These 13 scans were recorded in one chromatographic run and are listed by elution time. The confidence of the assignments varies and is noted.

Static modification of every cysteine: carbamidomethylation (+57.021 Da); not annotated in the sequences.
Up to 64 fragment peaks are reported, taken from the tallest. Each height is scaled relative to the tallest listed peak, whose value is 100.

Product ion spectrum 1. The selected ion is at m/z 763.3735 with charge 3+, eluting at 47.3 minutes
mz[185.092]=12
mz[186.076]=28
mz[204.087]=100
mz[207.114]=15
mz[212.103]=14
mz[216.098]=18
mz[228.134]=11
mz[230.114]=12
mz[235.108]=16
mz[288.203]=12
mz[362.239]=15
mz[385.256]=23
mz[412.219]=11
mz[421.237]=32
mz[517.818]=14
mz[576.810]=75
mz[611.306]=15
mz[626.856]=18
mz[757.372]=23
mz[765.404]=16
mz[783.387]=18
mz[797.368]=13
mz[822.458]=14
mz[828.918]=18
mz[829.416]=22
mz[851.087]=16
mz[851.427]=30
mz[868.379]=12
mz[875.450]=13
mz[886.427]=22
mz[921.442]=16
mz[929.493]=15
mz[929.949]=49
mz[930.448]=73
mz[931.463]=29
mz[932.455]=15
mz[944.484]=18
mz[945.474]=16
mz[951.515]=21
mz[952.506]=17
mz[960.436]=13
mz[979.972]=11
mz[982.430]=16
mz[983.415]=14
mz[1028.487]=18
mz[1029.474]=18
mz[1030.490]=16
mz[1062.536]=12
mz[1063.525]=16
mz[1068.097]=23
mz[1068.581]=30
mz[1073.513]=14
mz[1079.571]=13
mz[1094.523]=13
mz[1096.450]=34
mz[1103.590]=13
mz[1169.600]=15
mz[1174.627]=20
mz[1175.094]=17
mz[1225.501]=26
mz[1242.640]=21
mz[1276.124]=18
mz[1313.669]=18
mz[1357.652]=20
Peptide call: QTTVSN[+0.9840]SQQAYQEAFEISKK
Match confidence: 0.70
Close rivals: QTTVSNSQ[+0.9840]QAYQEAFEISKK - 0.15; QTTVSNSQQ[+0.9840]AYQEAFEISKK - 0.10
The site of the modification is ambiguous.
Assignments (best match):
212.103: b2-H2O
230.114: b2
362.239: y3
412.219: b4-H2O
757.372: precursor-H2O+++
822.458: y7
828.918: y14++
829.416: y14++ iso1
886.427: y15++
921.442: y16-NH3++
929.949: y16++
930.448: y16++ iso1
951.515: y8
1062.536: y9-NH3
1079.571: y9
1242.640: y10
1313.669: y11

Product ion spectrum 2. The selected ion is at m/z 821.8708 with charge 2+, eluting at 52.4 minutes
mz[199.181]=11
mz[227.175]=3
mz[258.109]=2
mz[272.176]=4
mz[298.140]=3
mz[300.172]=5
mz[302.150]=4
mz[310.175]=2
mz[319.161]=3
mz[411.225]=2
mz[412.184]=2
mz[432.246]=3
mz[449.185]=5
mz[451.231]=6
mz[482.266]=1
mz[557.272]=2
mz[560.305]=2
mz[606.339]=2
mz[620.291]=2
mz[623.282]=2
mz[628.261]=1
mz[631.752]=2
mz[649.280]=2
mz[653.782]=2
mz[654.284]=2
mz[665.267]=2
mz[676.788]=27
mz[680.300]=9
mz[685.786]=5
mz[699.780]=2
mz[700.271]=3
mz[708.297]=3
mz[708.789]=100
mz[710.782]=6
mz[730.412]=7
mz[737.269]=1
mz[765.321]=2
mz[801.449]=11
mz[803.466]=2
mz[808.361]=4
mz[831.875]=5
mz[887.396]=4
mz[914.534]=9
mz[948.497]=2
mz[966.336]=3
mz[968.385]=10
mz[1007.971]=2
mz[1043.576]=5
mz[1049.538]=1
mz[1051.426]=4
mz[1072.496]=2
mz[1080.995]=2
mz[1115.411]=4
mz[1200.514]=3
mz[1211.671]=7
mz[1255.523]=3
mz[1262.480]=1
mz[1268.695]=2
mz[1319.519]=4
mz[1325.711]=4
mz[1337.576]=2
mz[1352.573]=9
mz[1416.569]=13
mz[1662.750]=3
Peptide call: IIPGFM[+15.9949]CQGGDFT[+27.9949]R
Match confidence: 0.85
Chemical formula: C71H107N19O22S2
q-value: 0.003
Assignments:
199.181: a2
227.175: b2
302.150: internal-PGF
449.185: internal-PGFM[+15.9949]
451.231: y3
623.282: y5
631.752: y10++
676.788: y12-CH4SO++
680.300: y6
699.780: y12-H2O++
700.271: y12-NH3++
708.789: y12++
765.321: y13++
808.361: y7
968.385: y8
1051.426: y9-CH4SO
1255.523: y11-CH4SO
1262.480: y10
1319.519: y11
1352.573: y12-CH4SO
1416.569: y12

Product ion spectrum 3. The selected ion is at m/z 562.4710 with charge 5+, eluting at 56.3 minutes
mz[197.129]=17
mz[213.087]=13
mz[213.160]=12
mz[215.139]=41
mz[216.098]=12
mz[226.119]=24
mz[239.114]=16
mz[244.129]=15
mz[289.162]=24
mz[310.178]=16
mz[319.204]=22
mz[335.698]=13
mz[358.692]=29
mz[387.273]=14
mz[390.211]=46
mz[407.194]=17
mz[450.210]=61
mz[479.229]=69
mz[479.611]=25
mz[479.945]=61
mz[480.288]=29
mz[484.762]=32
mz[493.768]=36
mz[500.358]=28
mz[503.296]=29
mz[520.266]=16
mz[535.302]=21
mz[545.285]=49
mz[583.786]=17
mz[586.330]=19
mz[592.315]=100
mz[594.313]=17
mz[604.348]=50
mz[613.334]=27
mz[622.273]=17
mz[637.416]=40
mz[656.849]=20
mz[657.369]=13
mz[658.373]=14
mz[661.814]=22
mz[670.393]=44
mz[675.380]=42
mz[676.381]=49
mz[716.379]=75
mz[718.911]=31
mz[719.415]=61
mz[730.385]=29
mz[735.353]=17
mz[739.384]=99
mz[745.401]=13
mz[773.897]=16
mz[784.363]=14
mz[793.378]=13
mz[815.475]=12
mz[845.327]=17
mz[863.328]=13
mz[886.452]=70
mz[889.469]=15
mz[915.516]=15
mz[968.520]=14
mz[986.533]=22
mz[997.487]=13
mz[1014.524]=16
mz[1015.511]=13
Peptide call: HTGPGILSM[+15.9949]ANAGPNTNGSQFFICTAK picked at isotope +1
Match confidence: 0.60
Close rivals: HTGPGILSM[+15.9949]ANAGPNTN[+0.9840]GSQFFICTAK - 0.20; HTGPGILSM[+15.9949]ANAGPN[+0.9840]TNGSQFFICTAK - 0.05
Deamidation and a 13C precursor both add about 1 Da.
Assignments (best match):
226.119: internal-AGP
239.114: b2
450.210: b5
479.229: y4
545.285: b6-H2O
583.786: b12++
592.315: y5
658.373: b7-H2O
676.381: b7
735.353: y13-H2O++
739.384: y6
745.401: b8-H2O
784.363: y14-NH3++
886.452: y7
997.487: y8-NH3
1014.524: y8

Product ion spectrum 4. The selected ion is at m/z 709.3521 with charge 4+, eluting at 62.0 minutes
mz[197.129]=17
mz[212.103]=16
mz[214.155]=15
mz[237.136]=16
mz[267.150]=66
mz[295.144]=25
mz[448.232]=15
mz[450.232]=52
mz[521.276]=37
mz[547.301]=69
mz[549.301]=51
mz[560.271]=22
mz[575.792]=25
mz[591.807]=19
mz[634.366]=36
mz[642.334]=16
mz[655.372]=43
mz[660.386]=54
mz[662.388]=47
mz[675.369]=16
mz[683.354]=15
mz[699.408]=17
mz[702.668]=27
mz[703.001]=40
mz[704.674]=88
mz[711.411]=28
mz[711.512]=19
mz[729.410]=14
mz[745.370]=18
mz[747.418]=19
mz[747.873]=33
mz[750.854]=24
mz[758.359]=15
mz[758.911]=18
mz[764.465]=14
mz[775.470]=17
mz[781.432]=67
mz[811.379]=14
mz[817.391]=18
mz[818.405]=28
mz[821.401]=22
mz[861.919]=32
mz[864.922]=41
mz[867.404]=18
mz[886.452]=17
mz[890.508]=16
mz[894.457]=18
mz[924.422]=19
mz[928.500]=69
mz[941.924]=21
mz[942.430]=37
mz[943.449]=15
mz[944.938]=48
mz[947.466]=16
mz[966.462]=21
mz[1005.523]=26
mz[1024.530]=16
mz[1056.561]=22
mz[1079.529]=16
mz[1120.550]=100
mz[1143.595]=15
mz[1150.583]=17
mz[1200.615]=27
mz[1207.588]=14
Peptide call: HVGPGVLSM[+15.9949]ANAGPNTNGSQFFICTIK picked at isotope +1
Match confidence: 0.95
Chemical formula: C123H193N35O38S2
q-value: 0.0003
Assignments:
212.103: internal-GPG
237.136: b2
448.232: b5
521.276: y4
547.301: b6
575.792: b12++
591.807: y10-H2O++
634.366: y5
660.386: b7
729.410: b8-H2O
747.418: b8
781.432: y6
817.391: b17++
894.457: b9
928.500: y7
944.938: b20-NH3++
1056.561: y8
1079.529: b11
1143.595: y9
1150.583: b12
1200.615: y10
1207.588: b13

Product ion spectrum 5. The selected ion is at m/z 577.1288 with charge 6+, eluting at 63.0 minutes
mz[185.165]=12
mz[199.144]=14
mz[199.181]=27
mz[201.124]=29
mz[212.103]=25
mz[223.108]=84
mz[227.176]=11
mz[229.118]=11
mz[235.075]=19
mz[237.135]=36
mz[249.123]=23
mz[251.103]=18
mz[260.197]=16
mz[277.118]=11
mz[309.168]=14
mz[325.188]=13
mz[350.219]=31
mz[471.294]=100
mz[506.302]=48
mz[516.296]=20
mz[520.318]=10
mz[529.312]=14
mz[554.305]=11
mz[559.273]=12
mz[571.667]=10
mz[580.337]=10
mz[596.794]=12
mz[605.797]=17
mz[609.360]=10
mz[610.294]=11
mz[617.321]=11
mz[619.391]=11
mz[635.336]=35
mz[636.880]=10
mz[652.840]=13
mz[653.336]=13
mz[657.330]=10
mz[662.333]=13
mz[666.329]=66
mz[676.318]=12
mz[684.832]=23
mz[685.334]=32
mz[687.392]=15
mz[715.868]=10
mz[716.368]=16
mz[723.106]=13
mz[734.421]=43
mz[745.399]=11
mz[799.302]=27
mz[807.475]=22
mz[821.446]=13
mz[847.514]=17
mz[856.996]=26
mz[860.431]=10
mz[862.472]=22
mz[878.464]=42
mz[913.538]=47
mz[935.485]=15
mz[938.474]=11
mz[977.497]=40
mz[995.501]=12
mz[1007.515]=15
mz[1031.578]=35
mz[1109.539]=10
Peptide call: VHLVGIDIFTGKKYEDICPSTHNM[+15.9949]DVPNIK picked at isotope +1
Match confidence: 0.85
Chemical formula: C153H242N40O47S2
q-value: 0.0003
Assignments:
237.135: b2
260.197: y2
325.188: internal-PNI
350.219: b3
471.294: y4
619.391: b6
676.318: y12-NH3++
684.832: y12++
685.334: y12++ iso1
734.421: b7

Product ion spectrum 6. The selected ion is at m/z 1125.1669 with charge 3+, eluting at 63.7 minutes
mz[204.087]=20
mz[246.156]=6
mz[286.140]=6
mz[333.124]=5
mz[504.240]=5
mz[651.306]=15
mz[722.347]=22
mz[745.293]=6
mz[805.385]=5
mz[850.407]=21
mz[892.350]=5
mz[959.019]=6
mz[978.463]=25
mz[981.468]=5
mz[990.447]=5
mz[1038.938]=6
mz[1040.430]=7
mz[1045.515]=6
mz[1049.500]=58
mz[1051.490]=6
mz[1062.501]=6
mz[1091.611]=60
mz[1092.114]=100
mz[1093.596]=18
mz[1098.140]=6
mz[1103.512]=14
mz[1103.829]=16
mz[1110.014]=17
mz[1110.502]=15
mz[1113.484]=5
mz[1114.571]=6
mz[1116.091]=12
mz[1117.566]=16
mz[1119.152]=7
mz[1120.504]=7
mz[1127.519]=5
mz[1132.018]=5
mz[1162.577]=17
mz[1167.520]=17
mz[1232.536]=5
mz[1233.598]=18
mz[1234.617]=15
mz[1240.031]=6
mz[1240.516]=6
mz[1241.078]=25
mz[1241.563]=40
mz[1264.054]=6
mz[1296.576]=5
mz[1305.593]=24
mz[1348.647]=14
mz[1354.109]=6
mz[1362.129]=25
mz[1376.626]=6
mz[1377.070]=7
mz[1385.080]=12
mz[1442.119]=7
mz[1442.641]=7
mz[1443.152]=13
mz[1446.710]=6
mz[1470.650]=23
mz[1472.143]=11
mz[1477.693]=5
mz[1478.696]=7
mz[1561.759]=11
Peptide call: LDGM[+15.9949]GCLEFDEERAQQEDALAQQAFEEAR picked at isotope +1
Match confidence: 0.99
Chemical formula: C139H214N40O54S2
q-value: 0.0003
Assignments:
246.156: y2
286.140: b3
504.240: y4
651.306: y5
722.347: y6
745.293: b7-H2O
850.407: y7
892.350: b8
978.463: y8
1045.515: y18++
1049.500: y9
1110.014: y19++
1119.152: precursor-NH3+++
1162.577: y10
1167.520: y20++
1232.536: y21-NH3++
1233.598: y11
1241.078: y21++
1296.576: y22-H2O++
1305.593: y22++
1348.647: y12
1362.129: y23++
1442.119: y24++
1470.650: y25++
1477.693: y13
1478.696: y13 iso1

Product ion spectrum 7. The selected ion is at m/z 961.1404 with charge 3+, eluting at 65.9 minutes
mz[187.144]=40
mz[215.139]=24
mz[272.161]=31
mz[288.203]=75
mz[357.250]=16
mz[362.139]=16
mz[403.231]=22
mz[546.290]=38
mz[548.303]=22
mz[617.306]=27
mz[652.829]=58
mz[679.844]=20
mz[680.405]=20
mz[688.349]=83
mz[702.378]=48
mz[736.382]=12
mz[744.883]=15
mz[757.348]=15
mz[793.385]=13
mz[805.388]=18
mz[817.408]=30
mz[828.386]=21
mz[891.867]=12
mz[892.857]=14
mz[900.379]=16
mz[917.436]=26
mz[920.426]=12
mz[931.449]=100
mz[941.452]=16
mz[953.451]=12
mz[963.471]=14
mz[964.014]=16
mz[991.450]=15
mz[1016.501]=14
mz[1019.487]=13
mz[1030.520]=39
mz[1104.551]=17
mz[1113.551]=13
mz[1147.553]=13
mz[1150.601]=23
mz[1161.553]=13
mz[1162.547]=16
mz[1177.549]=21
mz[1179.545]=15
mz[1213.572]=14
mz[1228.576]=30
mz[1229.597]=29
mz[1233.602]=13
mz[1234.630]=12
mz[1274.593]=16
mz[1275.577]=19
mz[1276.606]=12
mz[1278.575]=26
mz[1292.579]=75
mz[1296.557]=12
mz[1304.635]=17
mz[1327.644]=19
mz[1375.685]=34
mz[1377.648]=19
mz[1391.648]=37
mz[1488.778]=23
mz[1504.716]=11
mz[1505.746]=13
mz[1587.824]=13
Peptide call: TLGLYGKDQQEAALVDM[+31.9898]VNDGVEDLR
Match confidence: 0.90
Chemical formula: C121H197N33O46S
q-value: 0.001
Assignments:
187.144: a2
215.139: b2
272.161: b3
288.203: y2
403.231: y3
548.303: b5
617.306: b11++
652.829: b12++
679.844: b13-NH3++
688.349: y6
736.382: b14-NH3++
744.883: b14++
917.436: y8
953.451: y17++
1016.501: y9
1104.551: b10
1179.545: y10
1233.602: b11
1304.635: b12
1375.685: b13
1488.778: b14
1587.824: b15

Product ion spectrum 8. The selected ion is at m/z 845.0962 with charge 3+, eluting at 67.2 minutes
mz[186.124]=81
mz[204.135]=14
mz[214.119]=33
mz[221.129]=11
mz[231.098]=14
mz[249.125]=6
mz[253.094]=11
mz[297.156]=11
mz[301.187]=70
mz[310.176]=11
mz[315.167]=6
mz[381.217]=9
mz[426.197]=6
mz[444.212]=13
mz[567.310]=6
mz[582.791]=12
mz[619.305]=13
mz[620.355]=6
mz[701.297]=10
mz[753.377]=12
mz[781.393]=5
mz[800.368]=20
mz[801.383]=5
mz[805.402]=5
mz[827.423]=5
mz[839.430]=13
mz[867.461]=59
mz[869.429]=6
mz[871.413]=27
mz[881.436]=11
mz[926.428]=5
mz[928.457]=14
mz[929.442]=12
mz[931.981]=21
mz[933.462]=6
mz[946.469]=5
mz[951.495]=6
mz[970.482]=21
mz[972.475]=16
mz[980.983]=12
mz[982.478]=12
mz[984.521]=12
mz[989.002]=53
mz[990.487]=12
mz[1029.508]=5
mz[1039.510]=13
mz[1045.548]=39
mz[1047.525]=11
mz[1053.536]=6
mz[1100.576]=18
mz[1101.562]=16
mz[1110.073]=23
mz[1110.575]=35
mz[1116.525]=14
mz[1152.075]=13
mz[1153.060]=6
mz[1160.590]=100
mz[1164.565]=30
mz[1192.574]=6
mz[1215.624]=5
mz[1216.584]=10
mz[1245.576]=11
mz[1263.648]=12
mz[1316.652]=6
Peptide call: NVTELNEPLSNEERN[+0.9840]LLSVAYK
Match confidence: 0.50
Close rivals: NVTELNEPLSN[+0.9840]EERNLLSVAYK - 0.35
The site of the modification is ambiguous.
Assignments (best match):
186.124: a2
214.119: b2
231.098: internal-TE
297.156: b3-H2O
310.176: y2
315.167: b3
381.217: y3
426.197: b4-H2O
444.212: b4
567.310: y5
753.377: y13-H2O++
800.368: b7
839.430: precursor-NH3+++
867.461: y15++
931.981: y16++
989.002: y17++
1045.548: y18++
1101.562: y19-NH3++
1110.073: y19++
1110.575: y19++ iso1
1152.075: y20-NH3++
1160.590: y20++

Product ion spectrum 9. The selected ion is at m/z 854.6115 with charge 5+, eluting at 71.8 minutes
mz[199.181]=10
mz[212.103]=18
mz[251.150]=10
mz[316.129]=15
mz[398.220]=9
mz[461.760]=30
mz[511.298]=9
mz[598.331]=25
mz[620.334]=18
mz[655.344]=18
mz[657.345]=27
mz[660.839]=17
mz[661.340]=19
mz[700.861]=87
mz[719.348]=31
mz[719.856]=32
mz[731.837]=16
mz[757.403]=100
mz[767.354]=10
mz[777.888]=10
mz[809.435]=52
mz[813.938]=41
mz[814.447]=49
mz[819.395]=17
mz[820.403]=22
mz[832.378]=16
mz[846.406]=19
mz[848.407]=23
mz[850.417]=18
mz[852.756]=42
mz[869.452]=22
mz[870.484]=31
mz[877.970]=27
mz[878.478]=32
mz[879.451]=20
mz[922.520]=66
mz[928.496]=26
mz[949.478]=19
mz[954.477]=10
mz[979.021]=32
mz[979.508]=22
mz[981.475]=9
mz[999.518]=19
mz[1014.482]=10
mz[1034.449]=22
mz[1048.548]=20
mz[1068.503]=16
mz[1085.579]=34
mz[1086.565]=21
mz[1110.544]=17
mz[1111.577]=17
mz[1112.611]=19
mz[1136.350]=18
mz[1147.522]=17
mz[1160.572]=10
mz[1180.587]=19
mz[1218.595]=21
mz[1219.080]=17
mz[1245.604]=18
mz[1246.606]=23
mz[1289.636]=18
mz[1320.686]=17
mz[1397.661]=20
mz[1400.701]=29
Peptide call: IHFISPNIYCCGAGTAADTDM[+15.9949]TTQLISSNLELHSLSTGR picked at isotope +1
Match confidence: 0.99
Chemical formula: C180H287N51O63S3
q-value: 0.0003
Assignments:
212.103: internal-PN
251.150: b2
398.220: b3
461.760: b8++
511.298: b4
598.331: b5
620.334: y6
657.345: y12++
700.861: y13++
731.837: b12++
757.403: y7
767.354: b13++
809.435: b7
813.938: y15++
814.447: y15++ iso1
869.452: y16-NH3++
870.484: y8
877.970: y16++
878.478: y16++ iso1
922.520: b8
928.496: y17++
979.021: y18++
999.518: y9
1085.579: b9
1112.611: y10
1160.572: y21++
1245.604: b10
1246.606: b10 iso1
1400.701: y13

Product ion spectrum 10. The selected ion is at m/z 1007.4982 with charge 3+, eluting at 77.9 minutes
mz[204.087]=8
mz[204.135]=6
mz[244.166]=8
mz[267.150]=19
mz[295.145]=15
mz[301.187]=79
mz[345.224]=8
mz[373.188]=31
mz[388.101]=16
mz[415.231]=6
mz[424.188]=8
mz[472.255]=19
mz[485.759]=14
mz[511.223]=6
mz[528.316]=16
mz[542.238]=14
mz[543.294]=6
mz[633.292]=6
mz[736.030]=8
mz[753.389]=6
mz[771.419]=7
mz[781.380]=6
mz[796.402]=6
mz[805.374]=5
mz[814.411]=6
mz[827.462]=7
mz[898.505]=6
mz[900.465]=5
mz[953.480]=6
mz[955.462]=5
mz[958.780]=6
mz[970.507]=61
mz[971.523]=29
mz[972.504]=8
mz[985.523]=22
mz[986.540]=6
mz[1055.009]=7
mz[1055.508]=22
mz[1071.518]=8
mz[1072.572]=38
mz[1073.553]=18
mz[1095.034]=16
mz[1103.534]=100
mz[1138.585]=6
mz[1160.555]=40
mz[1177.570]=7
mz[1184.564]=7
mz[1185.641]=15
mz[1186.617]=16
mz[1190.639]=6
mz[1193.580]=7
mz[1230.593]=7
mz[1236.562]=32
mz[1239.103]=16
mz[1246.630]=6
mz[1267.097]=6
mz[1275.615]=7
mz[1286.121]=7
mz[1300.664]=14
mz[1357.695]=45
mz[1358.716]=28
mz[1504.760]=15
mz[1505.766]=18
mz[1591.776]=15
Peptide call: SVWVARN[+0.9840]PPGFAFVEFEDPRDAADAVR picked at isotope +1
Match confidence: 0.65
Close rivals: SVWVARNPPGFAFVEFEDPRDAADAVR picked at isotope +2 - 0.25
Deamidation and a 13C precursor both add about 1 Da.
Assignments (best match):
345.224: y3
373.188: b3
472.255: b4
485.759: y9++
543.294: b5
796.402: b7-H2O
953.480: y9-NH3
970.507: y9
1055.009: y19++
1055.508: y19++ iso1
1103.534: y20++
1230.593: y22-NH3++
1239.103: y22++

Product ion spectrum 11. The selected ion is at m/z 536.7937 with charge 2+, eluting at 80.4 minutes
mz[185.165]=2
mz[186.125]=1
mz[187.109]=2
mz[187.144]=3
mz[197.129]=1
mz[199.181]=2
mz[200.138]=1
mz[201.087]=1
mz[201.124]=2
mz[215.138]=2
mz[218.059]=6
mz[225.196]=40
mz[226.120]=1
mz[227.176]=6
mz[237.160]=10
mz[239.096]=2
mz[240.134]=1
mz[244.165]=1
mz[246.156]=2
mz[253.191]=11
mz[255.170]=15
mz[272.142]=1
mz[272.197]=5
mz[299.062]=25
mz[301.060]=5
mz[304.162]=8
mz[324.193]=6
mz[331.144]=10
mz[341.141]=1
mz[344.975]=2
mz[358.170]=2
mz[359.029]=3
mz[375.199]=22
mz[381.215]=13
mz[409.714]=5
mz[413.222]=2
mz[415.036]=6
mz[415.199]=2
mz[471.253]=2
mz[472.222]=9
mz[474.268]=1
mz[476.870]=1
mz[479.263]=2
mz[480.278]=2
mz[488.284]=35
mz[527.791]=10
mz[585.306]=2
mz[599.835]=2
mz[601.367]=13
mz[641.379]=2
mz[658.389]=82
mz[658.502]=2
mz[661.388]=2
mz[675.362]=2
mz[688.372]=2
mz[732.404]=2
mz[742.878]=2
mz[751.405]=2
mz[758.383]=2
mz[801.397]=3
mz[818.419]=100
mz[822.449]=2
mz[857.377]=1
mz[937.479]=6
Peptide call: [+27.9949]-LLCGLLAER
Match confidence: 0.85
Chemical formula: C46H81N13O14S
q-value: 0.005
Assignments:
201.087: internal-AE
218.059: internal-CG
227.176: a2
237.160: b2-H2O
255.170: b2
304.162: y2
331.144: internal-LCG
358.170: y3-NH3
375.199: y3
409.714: y7++
415.199: b3
471.253: y4-NH3
472.222: b4
488.284: y4
527.791: precursor-H2O++
585.306: b5
601.367: y5
658.389: y6
801.397: y7-NH3
818.419: y7

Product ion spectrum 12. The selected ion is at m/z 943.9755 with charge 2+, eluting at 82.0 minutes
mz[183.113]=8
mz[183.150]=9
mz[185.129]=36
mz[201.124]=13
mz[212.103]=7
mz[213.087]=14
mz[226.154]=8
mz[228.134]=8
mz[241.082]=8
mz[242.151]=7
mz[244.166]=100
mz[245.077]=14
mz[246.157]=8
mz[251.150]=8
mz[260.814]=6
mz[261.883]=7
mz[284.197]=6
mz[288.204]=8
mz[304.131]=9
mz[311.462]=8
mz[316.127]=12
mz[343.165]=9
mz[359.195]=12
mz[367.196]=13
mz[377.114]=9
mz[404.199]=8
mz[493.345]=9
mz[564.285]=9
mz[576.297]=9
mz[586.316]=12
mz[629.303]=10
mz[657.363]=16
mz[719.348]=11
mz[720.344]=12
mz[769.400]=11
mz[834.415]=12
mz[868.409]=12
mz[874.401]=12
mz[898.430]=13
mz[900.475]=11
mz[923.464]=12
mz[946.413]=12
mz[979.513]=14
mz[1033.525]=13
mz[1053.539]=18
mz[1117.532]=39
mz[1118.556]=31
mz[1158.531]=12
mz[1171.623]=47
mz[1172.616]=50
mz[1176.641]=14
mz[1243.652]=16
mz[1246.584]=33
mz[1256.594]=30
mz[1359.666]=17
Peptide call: ALVDELEW[+31.9898]EIAQVDPK
Match confidence: 0.85
Chemical formula: C84H131N19O30
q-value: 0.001
Assignments:
185.129: b2
226.154: y2-H2O
244.166: y2
284.197: b3
359.195: y3
586.316: y5
657.363: y6
1117.532: y9
1246.584: y10
1359.666: y11

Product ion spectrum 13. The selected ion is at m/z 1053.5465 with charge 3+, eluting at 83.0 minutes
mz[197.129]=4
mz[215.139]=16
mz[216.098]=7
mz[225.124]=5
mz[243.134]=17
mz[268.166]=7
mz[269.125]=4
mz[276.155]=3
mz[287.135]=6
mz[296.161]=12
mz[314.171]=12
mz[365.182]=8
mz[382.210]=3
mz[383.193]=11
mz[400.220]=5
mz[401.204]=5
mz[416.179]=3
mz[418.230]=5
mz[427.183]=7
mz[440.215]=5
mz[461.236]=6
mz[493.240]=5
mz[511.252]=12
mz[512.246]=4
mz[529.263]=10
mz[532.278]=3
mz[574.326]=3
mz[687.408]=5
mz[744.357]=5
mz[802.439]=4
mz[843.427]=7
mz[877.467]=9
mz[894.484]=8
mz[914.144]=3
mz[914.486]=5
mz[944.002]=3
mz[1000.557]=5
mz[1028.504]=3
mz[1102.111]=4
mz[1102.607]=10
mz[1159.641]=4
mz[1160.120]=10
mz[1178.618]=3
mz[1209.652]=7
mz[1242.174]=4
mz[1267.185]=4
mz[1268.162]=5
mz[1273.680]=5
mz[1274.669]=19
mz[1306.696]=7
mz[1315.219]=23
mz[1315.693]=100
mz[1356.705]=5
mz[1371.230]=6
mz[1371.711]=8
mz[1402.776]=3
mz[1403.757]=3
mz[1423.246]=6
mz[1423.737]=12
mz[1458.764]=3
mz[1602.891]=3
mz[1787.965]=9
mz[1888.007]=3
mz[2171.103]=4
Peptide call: ELASQPDVDGFLVGGASLKPEFVDIINAKQ[+0.9840]
Match confidence: 0.90
Close rivals: ELASQPDVDGFLVGGASLKPEFVDIIN[+0.9840]AKQ - 0.10
The site of the modification is ambiguous.
Chemical formula: C142H224N34O47
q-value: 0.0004
Assignments (best match):
215.139: a2
216.098: internal-SQ
225.124: b2-H2O
243.134: b2
269.125: internal-ASQ-H2O
276.155: y2
287.135: internal-ASQ
296.161: b3-H2O
314.171: b3
383.193: b4-H2O
400.220: internal-LASQ
401.204: b4
427.183: internal-PDVD
440.215: internal-QPDV
461.236: y4
511.252: b5-H2O
529.263: b5
574.326: y5
687.408: y6
802.439: y7
894.484: y17++
944.002: y18++
1000.557: y19++
1102.607: y21++
1160.120: y22++
1209.652: y23++
1267.185: y24++
1274.669: y11
1306.696: y25-H2O++
1315.693: y25++
1371.230: y26-NH3++
1402.776: y12
1423.246: y27++
1423.737: y27++ iso1
1458.764: y28++
1602.891: y14
1787.965: y17

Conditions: Source organism: Homo sapiens. Proteins were cut into peptides with trypsin. Acquisition: HCD on Q Exactive.